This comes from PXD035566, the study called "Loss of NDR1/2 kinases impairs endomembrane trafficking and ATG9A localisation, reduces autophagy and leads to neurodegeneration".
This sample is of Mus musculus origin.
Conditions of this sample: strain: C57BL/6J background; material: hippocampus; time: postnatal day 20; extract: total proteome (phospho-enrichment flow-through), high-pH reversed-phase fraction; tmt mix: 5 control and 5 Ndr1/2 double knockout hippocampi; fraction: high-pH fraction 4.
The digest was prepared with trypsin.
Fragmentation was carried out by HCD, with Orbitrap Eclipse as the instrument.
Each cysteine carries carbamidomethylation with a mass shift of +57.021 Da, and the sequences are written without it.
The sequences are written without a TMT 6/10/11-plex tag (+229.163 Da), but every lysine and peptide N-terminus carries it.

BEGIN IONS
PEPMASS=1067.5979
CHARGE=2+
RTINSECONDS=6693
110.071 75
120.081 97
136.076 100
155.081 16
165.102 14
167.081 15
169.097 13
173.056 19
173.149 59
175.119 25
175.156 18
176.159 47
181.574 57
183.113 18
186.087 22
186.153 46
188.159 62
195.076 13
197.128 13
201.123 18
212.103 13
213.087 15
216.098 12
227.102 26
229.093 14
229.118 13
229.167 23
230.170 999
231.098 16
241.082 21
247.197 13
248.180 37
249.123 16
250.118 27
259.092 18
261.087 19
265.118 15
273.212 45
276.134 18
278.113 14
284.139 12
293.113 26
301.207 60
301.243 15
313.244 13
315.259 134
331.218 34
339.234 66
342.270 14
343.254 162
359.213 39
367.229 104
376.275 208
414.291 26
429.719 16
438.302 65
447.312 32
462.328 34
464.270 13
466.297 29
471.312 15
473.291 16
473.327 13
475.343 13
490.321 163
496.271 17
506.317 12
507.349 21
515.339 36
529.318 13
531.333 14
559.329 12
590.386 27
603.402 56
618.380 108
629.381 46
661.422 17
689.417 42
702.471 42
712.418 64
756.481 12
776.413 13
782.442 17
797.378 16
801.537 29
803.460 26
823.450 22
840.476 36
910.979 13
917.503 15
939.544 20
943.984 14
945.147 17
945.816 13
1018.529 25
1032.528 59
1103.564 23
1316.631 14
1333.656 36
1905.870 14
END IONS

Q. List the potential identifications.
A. IFQANNDATEVVLNK
Chance of being right: 0.99

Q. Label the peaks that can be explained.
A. 230.170 is intact tag | 376.275 is y1 | 490.321 is b2 | 343.254 is b1 | 315.259 is a1 | 618.380 is b3 | 120.081 is Imm-F | 1032.528 is b7 | 603.402 is y3 | 702.471 is y4 | 689.417 is b4 | 1333.656 is b10 | 462.328 is a2 | 801.537 is y5 | 590.386 is a3 | 803.460 is b5 | 1103.564 is b8 | 661.422 is a4 | 473.291 is y2-NH3 | 917.503 is b6 | 1316.631 is b10-NH3